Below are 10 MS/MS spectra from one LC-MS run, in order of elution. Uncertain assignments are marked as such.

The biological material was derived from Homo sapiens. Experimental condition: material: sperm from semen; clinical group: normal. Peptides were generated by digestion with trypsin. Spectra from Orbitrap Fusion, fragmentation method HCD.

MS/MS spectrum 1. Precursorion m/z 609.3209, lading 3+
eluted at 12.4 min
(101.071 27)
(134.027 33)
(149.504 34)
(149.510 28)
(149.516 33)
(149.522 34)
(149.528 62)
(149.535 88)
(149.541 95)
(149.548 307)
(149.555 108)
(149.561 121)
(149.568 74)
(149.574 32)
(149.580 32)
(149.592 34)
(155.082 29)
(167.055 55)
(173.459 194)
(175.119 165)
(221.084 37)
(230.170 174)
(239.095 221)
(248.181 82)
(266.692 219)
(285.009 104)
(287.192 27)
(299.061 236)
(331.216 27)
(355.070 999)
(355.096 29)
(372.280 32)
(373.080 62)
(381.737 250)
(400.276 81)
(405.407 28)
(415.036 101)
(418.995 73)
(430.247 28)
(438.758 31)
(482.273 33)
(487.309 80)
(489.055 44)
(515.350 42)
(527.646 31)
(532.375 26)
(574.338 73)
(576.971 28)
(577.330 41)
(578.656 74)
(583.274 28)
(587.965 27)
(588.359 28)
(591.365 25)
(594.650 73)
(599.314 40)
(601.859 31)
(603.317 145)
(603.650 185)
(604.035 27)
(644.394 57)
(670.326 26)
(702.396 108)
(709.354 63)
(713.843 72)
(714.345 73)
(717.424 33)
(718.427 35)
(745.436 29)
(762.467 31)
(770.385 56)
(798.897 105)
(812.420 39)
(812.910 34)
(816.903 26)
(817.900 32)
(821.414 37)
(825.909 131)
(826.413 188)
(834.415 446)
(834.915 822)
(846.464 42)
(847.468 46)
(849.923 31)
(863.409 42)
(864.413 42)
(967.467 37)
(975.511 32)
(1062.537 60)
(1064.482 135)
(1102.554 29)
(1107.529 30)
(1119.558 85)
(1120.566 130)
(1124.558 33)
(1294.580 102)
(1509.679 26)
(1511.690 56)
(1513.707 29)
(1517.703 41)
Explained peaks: 175.12 (y1 +R) | 532.38 (y2 +K(+229.16)) | 266.69 (y2²⁺) | 331.22 (y3²⁺ +E) | 762.47 (y4 +T) | 381.74 (y4²⁺) | 1124.56 (y7 +C(+57.02)SN(+0.98)) | 670.33 (y9²⁺ +SQ) | 713.84 (y10²⁺ +S) | 770.39 (y11²⁺ +L) | 287.19 (b1 +(+229.16)-G) | 400.28 (b2 +L) | 487.31 (b3 +S) | 574.34 (b4 +S) | 702.40 (b5 +Q) | 1064.48 (b8 +C(+57.02)SN(+0.98)) | 1294.58 (b10 +TE) | 515.35 (y2-NH3) | 644.39 (y3-NH3) | 745.44 (y4-NH3) | 430.25 (y5-H2O²⁺) | 1107.53 (y7-NH3) | 372.28 (a2) | 603.32 (prec-H2O³⁺) | 603.65 (prec-NH3³⁺) | 588.36 (TEK(+229.16) internal) | 101.07 (Imm-Q) | 230.17 (cleaved tag) | 714.35 (y10²⁺+i)
Assignment: (+229.16)-GLSSQC(+57.02)SN(+0.98)TEK(+229.16)R (high, 99%)
PTMs: a TMT 6/10/11-plex tag on the N-terminus, carbamidomethylation on C6, deamidation on N8 and a TMT 6/10/11-plex tag on K11 | Error: +0.2 ppm | Share of listed intensity explained: 26% | Backbone bonds with an ion: 9 of 11 | From protein: Semenogelin-2 (SEMG2, Q02383)

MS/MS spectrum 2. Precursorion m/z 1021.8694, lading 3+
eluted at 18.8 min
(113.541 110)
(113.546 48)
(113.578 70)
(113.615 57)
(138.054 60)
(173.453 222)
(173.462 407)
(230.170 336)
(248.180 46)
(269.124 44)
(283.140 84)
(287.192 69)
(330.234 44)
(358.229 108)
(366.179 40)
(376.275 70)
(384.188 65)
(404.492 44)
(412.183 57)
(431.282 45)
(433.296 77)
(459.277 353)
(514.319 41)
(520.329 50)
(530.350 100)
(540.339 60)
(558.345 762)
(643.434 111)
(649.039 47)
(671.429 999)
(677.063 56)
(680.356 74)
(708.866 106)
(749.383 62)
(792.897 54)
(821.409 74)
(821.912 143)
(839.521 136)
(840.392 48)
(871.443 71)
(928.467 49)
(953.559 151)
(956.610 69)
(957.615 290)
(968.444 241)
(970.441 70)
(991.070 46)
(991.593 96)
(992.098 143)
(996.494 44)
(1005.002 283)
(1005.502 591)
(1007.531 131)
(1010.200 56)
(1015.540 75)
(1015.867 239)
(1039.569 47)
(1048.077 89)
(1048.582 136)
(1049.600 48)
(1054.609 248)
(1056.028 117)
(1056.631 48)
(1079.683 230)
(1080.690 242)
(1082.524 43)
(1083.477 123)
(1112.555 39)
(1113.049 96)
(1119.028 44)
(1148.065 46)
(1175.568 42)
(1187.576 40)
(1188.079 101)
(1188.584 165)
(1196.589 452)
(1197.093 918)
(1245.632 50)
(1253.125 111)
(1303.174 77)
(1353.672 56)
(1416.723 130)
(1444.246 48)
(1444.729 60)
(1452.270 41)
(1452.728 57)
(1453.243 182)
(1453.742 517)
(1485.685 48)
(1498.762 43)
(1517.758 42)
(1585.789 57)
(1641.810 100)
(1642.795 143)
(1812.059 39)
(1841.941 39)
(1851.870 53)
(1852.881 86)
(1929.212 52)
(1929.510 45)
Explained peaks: 376.28 (y1 +K(+229.16)) | 433.30 (y2 +G) | 520.33 (y3 +S) | 680.36 (y4 +C(+57.02)) | 840.39 (y5 +C(+57.02)) | 968.44 (y6 +Q) | 1083.48 (y7 +D) | 749.38 (y9²⁺ +GK(+229.16)) | 792.90 (y10²⁺ +S) | 1641.81 (y11 +G) | 821.41 (y11²⁺) | 1005.00 (y15²⁺) | 1112.56 (y17²⁺ +NT) | 1148.07 (y18²⁺ +A) | 1196.59 (y19²⁺ +P) | 1253.13 (y20²⁺ +L) | 287.19 (b1 +(+229.16)-G) | 358.23 (b2 +A) | 459.28 (b3 +T) | 558.35 (b4 +V) | 671.43 (b5 +L) | 839.52 (b7 +PA) | 953.56 (b8 +N) | 1054.61 (b9 +T) | 1048.08 (b18²⁺) | 412.18 (y5-NH3²⁺) | 996.49 (y15-NH3²⁺) | 1187.58 (y19-H2O²⁺) | 1188.08 (y19-NH3²⁺) | 540.34 (b4-H2O) | 1039.57 (b18-NH3²⁺) | 330.23 (a2) | 431.28 (a3) | 530.35 (a4) | 643.43 (a5) | 1015.54 (prec-H2O³⁺) | 1015.87 (prec-NH3³⁺) | 269.12 (PGN internal) | 283.14 (PAN internal) | 384.19 (PANT internal) | 230.17 (cleaved tag) | 821.91 (y11²⁺+i) | 1005.50 (y15²⁺+i) | 1048.58 (b18²⁺+i) | 1113.05 (y17²⁺+i) | 1188.58 (y19-NH3²⁺+i) | 1197.09 (y19²⁺+i)
Assignment: (+229.16)-GATVLPANTPGNVGSGK(+229.16)DQC(+57.02)C(+57.02)SGK(+229.16) via the M+1 peak (medium, 75%); (+229.16)-GATVLPANTPGN(+0.98)VGSGK(+229.16)DQC(+57.02)C(+57.02)SGK(+229.16) (very low, 10%); other (very low, 15%)
Deamidation and a 13C precursor both add about 1 Da.
From protein: Oxysterol-binding protein 1 (OSBP, P22059)

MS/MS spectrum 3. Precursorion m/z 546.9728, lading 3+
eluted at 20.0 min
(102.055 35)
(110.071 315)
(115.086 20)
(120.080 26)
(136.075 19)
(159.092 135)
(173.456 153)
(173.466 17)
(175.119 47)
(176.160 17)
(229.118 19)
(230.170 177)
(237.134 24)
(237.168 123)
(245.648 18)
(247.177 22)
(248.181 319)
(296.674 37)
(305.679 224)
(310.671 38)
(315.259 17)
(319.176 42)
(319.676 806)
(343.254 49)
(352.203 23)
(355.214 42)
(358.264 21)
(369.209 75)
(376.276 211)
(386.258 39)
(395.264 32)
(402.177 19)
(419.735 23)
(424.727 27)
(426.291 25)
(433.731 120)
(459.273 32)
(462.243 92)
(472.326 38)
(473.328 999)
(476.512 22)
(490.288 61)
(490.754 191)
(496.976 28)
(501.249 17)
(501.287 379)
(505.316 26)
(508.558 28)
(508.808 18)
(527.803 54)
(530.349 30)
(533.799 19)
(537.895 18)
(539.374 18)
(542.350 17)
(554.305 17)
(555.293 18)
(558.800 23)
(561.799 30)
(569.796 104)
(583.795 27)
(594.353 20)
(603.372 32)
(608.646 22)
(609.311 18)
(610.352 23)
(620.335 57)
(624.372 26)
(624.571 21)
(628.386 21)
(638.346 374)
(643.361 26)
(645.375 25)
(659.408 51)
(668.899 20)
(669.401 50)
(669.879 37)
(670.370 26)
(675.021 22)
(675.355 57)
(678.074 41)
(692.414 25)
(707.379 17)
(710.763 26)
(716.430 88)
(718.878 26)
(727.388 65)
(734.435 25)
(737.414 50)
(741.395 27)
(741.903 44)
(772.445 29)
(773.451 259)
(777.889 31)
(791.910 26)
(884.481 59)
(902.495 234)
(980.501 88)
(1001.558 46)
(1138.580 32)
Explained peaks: 376.28 (y1 +K(+229.16)) | 473.33 (y2 +P) | 237.17 (y2²⁺) | 659.41 (y3 +W) | 716.43 (y4 +G) | 773.45 (y5 +G) | 902.50 (y6 +E) | 1001.56 (y7 +V) | 386.26 (b2 +(+229.16)-GV) | 501.29 (b3 +N(+0.98)) | 638.35 (b4 +H) | 319.68 (b4²⁺) | 737.41 (b5 +V) | 369.21 (b5²⁺) | 433.73 (b6²⁺ +E) | 462.24 (b7²⁺ +G) | 980.50 (b8 +G) | 490.75 (b8²⁺) | 583.80 (b9²⁺ +W) | 884.48 (y6-H2O) | 620.34 (b4-H2O) | 310.67 (b4-H2O²⁺) | 424.73 (b6-H2O²⁺) | 358.26 (a2) | 610.35 (a4) | 229.12 (VE internal) | 237.13 (HV internal) | 102.06 (Imm-E) | 110.07 (Imm-H) | 159.09 (Imm-W) | 230.17 (cleaved tag)
Assignment: (+229.16)-GVN(+0.98)HVEGGWPK(+229.16) (high, 99%)
PTMs: a TMT 6/10/11-plex tag on the N-terminus, deamidation on N3 and a TMT 6/10/11-plex tag on K11 | Error: +2.1 ppm | Share of listed intensity explained: 66% | Backbone bonds with an ion: 9 of 10 | From protein: Dynein axonemal intermediate chain 2 (DNAI2, Q9GZS0)

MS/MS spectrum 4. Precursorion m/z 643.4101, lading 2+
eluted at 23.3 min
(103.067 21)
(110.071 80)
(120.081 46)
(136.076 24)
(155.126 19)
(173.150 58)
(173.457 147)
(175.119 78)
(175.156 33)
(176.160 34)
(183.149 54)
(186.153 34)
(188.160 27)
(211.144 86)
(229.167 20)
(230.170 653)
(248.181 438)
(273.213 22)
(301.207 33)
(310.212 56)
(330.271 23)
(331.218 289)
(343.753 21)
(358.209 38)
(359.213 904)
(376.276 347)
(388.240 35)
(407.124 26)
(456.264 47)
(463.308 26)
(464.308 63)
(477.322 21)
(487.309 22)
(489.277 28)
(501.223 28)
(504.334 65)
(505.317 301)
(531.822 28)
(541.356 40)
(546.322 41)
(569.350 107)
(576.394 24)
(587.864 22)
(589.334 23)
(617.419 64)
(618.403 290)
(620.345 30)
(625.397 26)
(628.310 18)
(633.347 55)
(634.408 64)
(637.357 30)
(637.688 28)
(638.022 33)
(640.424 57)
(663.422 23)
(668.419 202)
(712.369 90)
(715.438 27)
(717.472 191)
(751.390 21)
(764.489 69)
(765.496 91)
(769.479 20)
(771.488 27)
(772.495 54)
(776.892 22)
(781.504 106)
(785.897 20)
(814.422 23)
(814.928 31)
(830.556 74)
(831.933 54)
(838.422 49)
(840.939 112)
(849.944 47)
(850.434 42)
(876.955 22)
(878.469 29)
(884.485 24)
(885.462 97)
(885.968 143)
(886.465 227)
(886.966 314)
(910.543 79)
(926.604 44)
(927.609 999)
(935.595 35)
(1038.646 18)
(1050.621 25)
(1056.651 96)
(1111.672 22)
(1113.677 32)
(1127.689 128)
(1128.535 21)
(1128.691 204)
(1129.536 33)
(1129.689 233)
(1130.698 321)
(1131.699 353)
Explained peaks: 376.28 (y1 +K(+229.16)) | 505.32 (y2 +E) | 618.40 (y3 +I) | 717.47 (y4 +V) | 830.56 (y5 +L) | 927.61 (y6 +P) | 464.31 (y6²⁺) | 359.21 (b1 +(+229.16)-E) | 456.26 (b2 +P) | 569.35 (b3 +L) | 668.42 (b4 +V) | 781.50 (b5 +I) | 910.54 (b6 +E) | 487.31 (y2-H2O) | 331.22 (a1) | 541.36 (a3) | 640.42 (a4) | 634.41 (prec-H2O²⁺) | 183.15 (PL-CO internal) | 211.14 (PL internal) | 310.21 (PLV internal) | 230.17 (cleaved tag)
Assignment: (+229.16)-EPLVIEK(+229.16) (high, 99%)
PTMs: a TMT 6/10/11-plex tag on the N-terminus and a TMT 6/10/11-plex tag on K7 | Error: -0.2 ppm | Share of listed intensity explained: 50% | Backbone bonds with an ion: 6 of 6 | From protein: Phospholipid hydroperoxide glutathione peroxidase GPX4 (GPX4, P36969)

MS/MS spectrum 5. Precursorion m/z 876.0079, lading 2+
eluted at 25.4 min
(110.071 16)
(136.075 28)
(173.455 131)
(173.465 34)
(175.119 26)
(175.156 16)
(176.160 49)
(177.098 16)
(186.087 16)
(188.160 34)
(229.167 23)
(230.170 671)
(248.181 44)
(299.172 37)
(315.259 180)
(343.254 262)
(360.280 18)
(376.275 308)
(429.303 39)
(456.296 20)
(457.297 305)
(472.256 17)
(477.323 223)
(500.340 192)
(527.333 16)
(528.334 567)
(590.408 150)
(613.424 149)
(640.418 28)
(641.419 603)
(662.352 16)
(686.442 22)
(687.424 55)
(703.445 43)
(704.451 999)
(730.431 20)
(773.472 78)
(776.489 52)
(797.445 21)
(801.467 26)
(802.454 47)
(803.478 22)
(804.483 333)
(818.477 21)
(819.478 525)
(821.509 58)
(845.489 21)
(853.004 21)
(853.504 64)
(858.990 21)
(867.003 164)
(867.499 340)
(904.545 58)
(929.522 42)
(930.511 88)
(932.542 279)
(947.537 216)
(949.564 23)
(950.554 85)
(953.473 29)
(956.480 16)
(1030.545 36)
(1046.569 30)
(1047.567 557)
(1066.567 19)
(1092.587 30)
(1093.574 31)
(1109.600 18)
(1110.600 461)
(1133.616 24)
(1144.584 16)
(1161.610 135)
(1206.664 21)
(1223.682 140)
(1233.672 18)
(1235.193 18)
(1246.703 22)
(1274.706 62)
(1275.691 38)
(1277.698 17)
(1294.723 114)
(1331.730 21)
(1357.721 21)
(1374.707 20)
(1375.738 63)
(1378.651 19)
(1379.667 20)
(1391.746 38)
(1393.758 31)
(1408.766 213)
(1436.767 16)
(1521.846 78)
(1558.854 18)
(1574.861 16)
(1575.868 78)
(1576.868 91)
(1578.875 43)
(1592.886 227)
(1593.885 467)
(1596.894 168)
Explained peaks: 376.28 (y1 +K(+229.16)) | 477.32 (y2 +T) | 590.41 (y3 +L) | 704.45 (y4 +N) | 819.48 (y5 +N(+0.98)) | 947.54 (y6 +Q) | 1110.60 (y7 +Y) | 1223.68 (y8 +I) | 1294.72 (y9 +A) | 1408.77 (y10 +N) | 343.25 (b1 +(+229.16)-L) | 457.30 (b2 +N) | 528.33 (b3 +A) | 641.42 (b4 +I) | 804.48 (b5 +Y) | 932.54 (b6 +Q) | 1047.57 (b7 +N(+0.98)) | 1161.61 (b8 +N) | 1274.71 (b9 +L) | 1375.74 (b10 +T) | 686.44 (y4-H2O) | 687.42 (y4-NH3) | 801.47 (y5-H2O) | 802.45 (y5-NH3) | 929.52 (y6-H2O) | 930.51 (y6-NH3) | 1092.59 (y7-H2O) | 1093.57 (y7-NH3) | 1206.66 (y8-NH3) | 1277.70 (y9-NH3) | 1391.75 (y10-NH3) | 1030.55 (b7-NH3) | 1144.58 (b8-NH3) | 1357.72 (b10-H2O) | 315.26 (a1) | 429.30 (a2) | 500.34 (a3) | 613.42 (a4) | 776.49 (a5) | 904.55 (a6) | 1133.62 (a8) | 1246.70 (a9) | 867.00 (prec-H2O²⁺) | 867.50 (prec-NH3²⁺) | 186.09 (NA internal) | 299.17 (NAI internal) | 136.08 (Imm-Y) | 230.17 (cleaved tag)
Assignment: (+229.16)-LNAIYQN(+0.98)NLTK(+229.16) (high, 99%)
PTMs: a TMT 6/10/11-plex tag on the N-terminus, deamidation on N7 and a TMT 6/10/11-plex tag on K11 | Error: -1.0 ppm | Share of listed intensity explained: 78% | Backbone bonds with an ion: 10 of 10 | From protein: Glutathione reductase, mitochondrial (GSR, P00390)

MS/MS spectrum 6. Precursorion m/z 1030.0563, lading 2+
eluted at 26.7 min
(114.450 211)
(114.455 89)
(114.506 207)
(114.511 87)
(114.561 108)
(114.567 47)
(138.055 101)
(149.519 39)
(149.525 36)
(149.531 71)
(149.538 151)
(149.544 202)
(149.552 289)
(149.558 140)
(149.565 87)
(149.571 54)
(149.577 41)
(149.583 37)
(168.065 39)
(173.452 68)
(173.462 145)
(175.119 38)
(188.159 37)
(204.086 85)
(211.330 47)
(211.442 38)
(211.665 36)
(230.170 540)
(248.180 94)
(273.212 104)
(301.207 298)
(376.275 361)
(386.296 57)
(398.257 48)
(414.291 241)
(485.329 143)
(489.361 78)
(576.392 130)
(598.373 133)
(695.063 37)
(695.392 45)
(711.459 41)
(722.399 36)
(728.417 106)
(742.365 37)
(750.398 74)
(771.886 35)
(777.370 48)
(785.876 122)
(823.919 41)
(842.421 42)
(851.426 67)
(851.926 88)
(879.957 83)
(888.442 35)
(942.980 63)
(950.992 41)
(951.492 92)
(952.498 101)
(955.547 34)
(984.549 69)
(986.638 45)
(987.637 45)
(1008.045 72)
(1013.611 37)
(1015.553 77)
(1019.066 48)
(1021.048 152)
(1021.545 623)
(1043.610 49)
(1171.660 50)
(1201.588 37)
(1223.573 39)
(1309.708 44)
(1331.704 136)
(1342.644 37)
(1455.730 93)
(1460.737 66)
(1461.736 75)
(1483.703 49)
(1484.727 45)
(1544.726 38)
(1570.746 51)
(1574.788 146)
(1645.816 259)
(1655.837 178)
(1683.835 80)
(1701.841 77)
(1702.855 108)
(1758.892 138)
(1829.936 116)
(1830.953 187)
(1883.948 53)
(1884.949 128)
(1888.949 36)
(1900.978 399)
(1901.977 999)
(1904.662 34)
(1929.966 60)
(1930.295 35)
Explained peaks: no ion series assigned
Assignment: no peptide assigned

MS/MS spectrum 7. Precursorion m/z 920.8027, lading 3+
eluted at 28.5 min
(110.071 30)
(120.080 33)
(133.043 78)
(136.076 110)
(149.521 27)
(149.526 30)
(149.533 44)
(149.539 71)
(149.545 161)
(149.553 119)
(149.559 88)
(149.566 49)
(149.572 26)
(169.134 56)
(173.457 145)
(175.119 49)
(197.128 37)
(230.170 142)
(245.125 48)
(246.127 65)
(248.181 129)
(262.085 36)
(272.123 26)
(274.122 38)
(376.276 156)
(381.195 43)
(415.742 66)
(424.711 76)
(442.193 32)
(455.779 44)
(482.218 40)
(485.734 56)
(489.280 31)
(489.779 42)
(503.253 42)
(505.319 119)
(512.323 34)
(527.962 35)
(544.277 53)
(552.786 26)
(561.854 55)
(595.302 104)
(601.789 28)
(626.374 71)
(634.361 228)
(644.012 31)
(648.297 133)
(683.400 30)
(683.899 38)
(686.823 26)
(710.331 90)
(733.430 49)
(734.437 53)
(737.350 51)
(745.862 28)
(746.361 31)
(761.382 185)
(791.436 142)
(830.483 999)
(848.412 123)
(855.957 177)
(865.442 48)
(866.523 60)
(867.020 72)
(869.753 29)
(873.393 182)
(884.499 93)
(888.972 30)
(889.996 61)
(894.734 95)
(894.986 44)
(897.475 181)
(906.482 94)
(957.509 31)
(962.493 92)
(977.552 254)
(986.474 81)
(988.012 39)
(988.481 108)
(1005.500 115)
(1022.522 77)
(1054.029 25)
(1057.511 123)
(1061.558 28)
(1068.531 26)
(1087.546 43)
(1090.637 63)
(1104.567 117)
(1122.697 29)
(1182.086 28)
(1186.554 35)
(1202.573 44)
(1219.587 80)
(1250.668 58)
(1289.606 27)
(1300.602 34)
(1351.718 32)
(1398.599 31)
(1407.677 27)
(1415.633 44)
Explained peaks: 376.28 (y1 +K(+229.16)) | 505.32 (y2 +E) | 634.36 (y3 +E) | 733.43 (y4 +V) | 830.48 (y5 +P) | 415.74 (y5²⁺) | 977.55 (y6 +F) | 489.28 (y6²⁺) | 1090.64 (y7 +L) | 1250.67 (y8 +C(+57.02)) | 1351.72 (y9 +T) | 1005.50 (b7) | 503.25 (b7²⁺) | 1104.57 (b8 +V) | 552.79 (b8²⁺) | 1219.59 (b9 +D) | 1407.68 (b11 +ST) | 988.48 (b7-NH3) | 1087.55 (b8-NH3) | 544.28 (b8-NH3²⁺) | 1202.57 (b9-NH3) | 601.79 (b9-NH3²⁺) | 1289.61 (b10-NH3) | 745.86 (b12-H2O²⁺) | 120.08 (Imm-F) | 133.04 (Imm-C(cam)) | 230.17 (cleaved tag) | 489.78 (y6²⁺+i) | 734.44 (y4+i) | 746.36 (b12-H2O²⁺+i)
Assignment: (+229.16)-GSC(+57.02)N(+0.98)LSRVDSTTC(+57.02)LFPVEEK(+229.16) via the M+2 peak (fairly high, 90%)
PTMs: a TMT 6/10/11-plex tag on the N-terminus, carbamidomethylation on C3, deamidation on N4, carbamidomethylation on C13 and a TMT 6/10/11-plex tag on K20 | Share of listed intensity explained: 40% | Backbone bonds with an ion: 12 of 19 | From protein: Glutamine--fructose-6-phosphate aminotransferase [isomerizing] 1 (GFPT1, Q06210)

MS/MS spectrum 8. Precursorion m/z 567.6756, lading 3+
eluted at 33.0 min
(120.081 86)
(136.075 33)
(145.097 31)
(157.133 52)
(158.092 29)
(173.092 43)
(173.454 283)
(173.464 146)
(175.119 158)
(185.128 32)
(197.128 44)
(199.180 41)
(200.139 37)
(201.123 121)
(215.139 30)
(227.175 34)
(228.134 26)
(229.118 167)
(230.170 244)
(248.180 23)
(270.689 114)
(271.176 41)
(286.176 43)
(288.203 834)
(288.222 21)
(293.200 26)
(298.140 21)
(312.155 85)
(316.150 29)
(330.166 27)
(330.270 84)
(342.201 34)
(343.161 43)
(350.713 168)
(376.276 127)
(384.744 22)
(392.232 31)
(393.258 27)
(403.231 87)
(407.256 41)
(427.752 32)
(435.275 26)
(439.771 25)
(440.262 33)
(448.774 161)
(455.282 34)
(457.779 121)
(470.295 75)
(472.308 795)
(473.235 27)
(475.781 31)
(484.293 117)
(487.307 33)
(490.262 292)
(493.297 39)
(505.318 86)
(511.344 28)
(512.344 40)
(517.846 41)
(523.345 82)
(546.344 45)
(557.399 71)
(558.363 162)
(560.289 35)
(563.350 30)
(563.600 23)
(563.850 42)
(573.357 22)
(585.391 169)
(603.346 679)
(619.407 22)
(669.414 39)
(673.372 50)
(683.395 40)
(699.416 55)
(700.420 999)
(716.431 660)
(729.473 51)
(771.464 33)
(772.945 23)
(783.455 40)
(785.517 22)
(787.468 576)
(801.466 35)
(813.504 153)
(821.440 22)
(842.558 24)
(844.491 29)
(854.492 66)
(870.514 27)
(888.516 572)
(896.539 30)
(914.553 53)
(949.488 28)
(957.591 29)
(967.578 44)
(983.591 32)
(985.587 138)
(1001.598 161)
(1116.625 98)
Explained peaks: 175.12 (y1 +R) | 288.20 (y2 +L) | 403.23 (y3 +D) | 490.26 (y4 +S) | 603.35 (y5 +I) | 716.43 (y6 +I) | 787.47 (y7 +A) | 888.52 (y8 +T) | 1001.60 (y9 +L) | 1116.63 (y10 +D) | 472.31 (b2 +K(+229.16)N) | 585.39 (b3 +I) | 293.20 (b3²⁺) | 700.42 (b4 +D) | 350.71 (b4²⁺) | 813.50 (b5 +L) | 407.26 (b5²⁺) | 914.55 (b6 +T) | 457.78 (b6²⁺) | 985.59 (b7 +A) | 493.30 (b7²⁺) | 158.09 (y1-NH3) | 271.18 (y2-NH3) | 473.24 (y4-NH3) | 983.59 (y9-H2O) | 455.28 (b2-NH3) | 683.40 (b4-NH3) | 342.20 (b4-NH3²⁺) | 896.54 (b6-H2O) | 448.77 (b6-H2O²⁺) | 967.58 (b7-H2O) | 484.29 (b7-H2O²⁺) | 330.27 (a1) | 557.40 (a3) | 957.59 (a7) | 145.10 (TA-CO internal) | 157.13 (AI-CO internal) | 173.09 (TA internal) | 185.13 (AI internal) | 197.13 (LT-H2O internal) | 199.18 (II-CO internal) | 200.14 (NI-CO internal) | 201.12 (IS internal) | 215.14 (LT internal) | 227.18 (II internal) | 228.13 (NI internal) | 229.12 (ID internal) | 286.18 (LTA internal) | 298.14 (ISD-H2O internal) | 312.16 (DLT-H2O internal) | 316.15 (ISD internal) | 330.17 (DLT internal) | 343.16 (NID internal) | 230.17 (cleaved tag)
Assignment: K(+229.16)NIDLTAIISDLR (fairly high, 90%); (+229.16)-KNIDLTAIISDLR (very low, 10%)
The fragments leave the site open.
PTMs: a TMT 6/10/11-plex tag on K1 | Error: +0.8 ppm | Share of listed intensity explained: 79% | Backbone bonds with an ion: 11 of 12 | From protein: Outer dense fiber protein 2 (ODF2, Q5BJF6)

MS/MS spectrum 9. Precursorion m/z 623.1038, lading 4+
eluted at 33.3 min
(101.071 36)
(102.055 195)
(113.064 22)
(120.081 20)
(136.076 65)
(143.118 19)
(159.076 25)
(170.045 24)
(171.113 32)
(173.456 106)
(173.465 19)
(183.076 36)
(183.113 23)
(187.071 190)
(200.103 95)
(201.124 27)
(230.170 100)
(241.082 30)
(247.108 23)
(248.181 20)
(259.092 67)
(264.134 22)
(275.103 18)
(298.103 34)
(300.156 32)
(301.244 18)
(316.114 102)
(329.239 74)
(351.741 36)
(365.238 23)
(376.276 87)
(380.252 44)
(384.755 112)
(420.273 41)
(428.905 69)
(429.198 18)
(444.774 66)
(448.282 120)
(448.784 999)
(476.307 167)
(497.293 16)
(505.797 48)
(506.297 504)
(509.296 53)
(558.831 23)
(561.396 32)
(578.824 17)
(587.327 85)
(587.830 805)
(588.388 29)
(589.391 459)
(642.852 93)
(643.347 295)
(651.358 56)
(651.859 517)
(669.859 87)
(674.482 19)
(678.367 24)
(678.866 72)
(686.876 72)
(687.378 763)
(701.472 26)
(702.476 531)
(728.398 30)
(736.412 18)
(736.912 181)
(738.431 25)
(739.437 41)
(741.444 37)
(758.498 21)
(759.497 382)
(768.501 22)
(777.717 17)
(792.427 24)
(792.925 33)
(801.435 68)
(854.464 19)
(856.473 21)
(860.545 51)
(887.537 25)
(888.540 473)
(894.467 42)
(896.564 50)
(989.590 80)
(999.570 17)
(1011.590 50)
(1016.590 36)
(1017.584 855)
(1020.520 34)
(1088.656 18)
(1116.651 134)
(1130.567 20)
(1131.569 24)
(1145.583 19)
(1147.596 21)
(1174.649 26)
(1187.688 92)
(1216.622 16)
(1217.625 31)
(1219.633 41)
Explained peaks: no ion series assigned
Assignment: unassigned

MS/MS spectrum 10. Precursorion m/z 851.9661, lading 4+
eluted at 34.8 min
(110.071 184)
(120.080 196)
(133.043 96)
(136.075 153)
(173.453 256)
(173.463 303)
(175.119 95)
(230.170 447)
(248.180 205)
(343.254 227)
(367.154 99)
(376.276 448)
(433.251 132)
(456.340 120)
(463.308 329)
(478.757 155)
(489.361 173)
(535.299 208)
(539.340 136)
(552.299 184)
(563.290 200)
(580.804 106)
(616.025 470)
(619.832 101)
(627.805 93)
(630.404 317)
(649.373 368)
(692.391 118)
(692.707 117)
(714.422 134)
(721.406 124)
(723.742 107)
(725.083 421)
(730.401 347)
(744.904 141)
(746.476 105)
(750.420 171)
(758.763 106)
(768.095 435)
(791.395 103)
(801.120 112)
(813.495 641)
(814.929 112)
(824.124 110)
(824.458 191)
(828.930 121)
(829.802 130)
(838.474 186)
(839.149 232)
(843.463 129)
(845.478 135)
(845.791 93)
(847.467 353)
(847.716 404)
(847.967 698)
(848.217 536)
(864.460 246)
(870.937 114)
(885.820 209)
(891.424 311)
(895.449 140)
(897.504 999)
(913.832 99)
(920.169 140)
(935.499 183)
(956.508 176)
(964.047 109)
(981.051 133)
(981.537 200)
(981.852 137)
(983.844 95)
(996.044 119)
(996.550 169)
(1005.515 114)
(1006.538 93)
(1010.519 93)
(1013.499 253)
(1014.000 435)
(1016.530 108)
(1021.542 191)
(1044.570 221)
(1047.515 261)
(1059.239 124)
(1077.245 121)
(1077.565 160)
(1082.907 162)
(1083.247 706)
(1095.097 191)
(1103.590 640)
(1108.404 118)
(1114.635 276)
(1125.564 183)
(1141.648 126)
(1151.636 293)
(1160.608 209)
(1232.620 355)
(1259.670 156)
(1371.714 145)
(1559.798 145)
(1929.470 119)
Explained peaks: no ion series assigned
Assignment: unknown